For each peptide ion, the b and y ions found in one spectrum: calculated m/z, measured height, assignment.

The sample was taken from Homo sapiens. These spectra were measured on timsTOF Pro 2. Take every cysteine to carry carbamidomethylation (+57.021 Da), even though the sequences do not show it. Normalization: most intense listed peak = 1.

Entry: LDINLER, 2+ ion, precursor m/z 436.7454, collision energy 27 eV
| 229.118 | 0.204 | = b2+
| 456.245 | 0.182 | = b4+
| 531.289 | 1.000 | = y4+
| 644.373 | 0.293 | = y5+
| 759.400 | 0.761 | = y6+

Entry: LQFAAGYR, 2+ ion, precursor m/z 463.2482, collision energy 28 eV
| 242.150 | 0.069 | = b2+
| 338.182 | 0.194 | = y2+
| 389.218 | 0.188 | = b3+
| 395.204 | 0.231 | = y3+
| 466.241 | 0.456 | = y4+
| 537.278 | 0.494 | = y5+
| 684.346 | 1.000 | = y6+
| 812.405 | 0.188 | = y7+

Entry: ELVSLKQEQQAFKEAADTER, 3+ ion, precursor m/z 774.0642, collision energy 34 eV
| 342.202 | 0.351 | = b3+
| 405.209 | 0.757 | = y3+
| 460.228 | 0.324 | = y8++
| 533.762 | 0.149 | = y9++
| 542.318 | 0.149 | = b5+
| 569.280 | 0.824 | = y10++
| 591.273 | 0.162 | = y5+
| 592.320 | 1.000 | = b10++
| 627.838 | 0.297 | = b11++
| 662.310 | 0.757 | = y6+
| 697.339 | 0.284 | = y12++
| 761.860 | 0.297 | = y13++
| 791.353 | 0.311 | = y7+
| 889.937 | 0.648 | = y15++
| 919.448 | 0.162 | = y8+
| 927.515 | 0.338 | = b8+
| 1039.529 | 0.149 | = y18++
| 1055.573 | 0.729 | = b9+
| 1066.516 | 0.324 | = y9+
| 1137.553 | 0.284 | = y10+
| 1401.737 | 0.648 | = b12+

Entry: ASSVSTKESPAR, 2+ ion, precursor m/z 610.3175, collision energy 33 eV
| 430.241 | 0.494 | = y4+
| 432.209 | 0.253 | = b5+
| 533.257 | 1.000 | = b6+
| 559.283 | 0.398 | = y5+
| 687.378 | 0.133 | = y6+
| 788.426 | 0.566 | = y7+
| 790.394 | 0.590 | = b8+
| 875.458 | 0.795 | = y8+
| 974.527 | 0.133 | = y9+
| 1061.559 | 0.289 | = y10+